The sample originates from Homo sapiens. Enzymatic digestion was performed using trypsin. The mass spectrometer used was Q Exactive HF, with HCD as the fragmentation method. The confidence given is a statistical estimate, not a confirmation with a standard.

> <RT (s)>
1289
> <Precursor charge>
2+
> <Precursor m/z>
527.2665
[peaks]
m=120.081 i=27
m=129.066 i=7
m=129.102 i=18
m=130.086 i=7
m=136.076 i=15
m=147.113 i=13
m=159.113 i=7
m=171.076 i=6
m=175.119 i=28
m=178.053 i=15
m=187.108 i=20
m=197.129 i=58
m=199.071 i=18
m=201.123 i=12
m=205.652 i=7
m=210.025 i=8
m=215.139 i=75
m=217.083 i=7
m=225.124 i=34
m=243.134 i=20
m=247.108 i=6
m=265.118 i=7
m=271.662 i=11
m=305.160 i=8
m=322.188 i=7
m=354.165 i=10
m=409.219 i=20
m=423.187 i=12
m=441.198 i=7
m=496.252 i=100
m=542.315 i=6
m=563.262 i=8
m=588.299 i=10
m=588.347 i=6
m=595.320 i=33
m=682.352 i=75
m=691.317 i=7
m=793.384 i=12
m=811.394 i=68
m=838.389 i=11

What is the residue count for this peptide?
The peptide has 9 residues.

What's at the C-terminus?
Arginine (R)

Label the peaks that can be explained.
F immonium = 120.081; internal SV-CO = 159.113; y1 = 175.119; internal SV = 187.108; internal ES-H2O = 199.071; a2 = 215.139; internal ES = 217.083; b2-H2O = 225.124; b2 = 243.134; y2-NH3 = 305.160; y2 = 322.188; b3-H2O = 354.165; y3 = 409.219; b4-H2O = 441.198; y4 = 496.252; y5 = 595.320; y6 = 682.352; y7-H2O = 793.384; y7 = 811.394

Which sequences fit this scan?
ELESVSSFR, 0.99

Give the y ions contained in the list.
y1, y2, y3, y4, y5, y6 and y7.